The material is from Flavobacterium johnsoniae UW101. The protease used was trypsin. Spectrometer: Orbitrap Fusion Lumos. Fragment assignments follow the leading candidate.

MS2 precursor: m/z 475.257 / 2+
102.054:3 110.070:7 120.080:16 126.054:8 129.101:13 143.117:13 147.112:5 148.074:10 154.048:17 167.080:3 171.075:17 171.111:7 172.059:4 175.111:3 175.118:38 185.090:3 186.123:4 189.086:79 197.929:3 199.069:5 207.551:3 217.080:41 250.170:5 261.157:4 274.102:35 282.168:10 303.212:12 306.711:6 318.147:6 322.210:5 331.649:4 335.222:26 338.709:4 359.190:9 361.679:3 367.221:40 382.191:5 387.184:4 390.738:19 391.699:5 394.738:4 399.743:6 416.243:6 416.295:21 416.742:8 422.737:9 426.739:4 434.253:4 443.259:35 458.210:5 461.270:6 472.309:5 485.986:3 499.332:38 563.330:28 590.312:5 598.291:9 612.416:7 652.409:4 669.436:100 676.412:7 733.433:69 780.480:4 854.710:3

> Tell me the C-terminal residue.
Arginine, R.

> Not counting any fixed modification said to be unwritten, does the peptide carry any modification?
Yes, as follows: oxidation on M5.

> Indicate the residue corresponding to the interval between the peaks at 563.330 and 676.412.
Gap of 113.082 observed, consistent with residue mass 113.084 for leucine or isoleucine (L/I).

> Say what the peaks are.
175.118 y(1) +R
303.212 y(2) +K
416.295 y(3) +L
563.330 y(4) +M(+15.99)
282.168 y(4)²⁺
676.412 y(5) +L
338.709 y(5)²⁺
733.433 y(6) +G
367.221 y(6)²⁺
217.080 b(2) +SE
274.102 b(3) +G
387.184 b(4) +L
499.332 y(4)-CH4SO
250.170 y(4)-CH4SO²⁺
612.416 y(5)-CH4SO
306.711 y(5)-CH4SO²⁺
669.436 y(6)-CH4SO
335.222 y(6)-CH4SO²⁺
422.737 y(7)-H2O²⁺
199.069 b(2)-H2O
189.086 a(2)
359.190 a(4)
443.259 parent-CH4SO²⁺
143.117 int. GL-CO
171.111 int. GL
318.147 int. GLM(+15.99)
102.054 immonium E

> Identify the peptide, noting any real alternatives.
SEGLM(+15.99)LKR (confidence 99%)

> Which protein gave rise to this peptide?
DNA ligase (ATP) (Fjoh_1755, A5FJ32), residues 377 to 384.

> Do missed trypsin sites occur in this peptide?
1 altogether: after K7.

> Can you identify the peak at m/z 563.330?
At m/z 563.330: y(4), corresponding to the last 4 residues (MLKR), charge 1+.